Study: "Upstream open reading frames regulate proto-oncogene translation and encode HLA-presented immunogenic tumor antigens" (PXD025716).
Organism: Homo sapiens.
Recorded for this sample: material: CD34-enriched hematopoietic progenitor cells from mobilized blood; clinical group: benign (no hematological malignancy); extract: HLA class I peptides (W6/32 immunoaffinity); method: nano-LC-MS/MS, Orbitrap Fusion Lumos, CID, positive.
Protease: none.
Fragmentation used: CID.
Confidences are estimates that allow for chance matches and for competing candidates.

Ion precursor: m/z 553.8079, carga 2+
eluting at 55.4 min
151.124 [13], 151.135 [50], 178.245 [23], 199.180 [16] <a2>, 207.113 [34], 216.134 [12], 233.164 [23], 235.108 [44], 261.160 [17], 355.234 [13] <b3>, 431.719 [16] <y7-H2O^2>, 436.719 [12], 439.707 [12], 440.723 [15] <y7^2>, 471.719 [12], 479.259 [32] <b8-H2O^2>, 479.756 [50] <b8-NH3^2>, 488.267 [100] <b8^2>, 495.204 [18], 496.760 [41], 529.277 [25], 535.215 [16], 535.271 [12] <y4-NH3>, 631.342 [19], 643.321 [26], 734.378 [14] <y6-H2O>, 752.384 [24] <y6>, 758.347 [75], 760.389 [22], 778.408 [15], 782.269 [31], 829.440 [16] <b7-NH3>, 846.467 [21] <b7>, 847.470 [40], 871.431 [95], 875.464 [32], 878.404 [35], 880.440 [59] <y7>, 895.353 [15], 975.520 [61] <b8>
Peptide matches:
#1 ILQAEKYEL (favoured)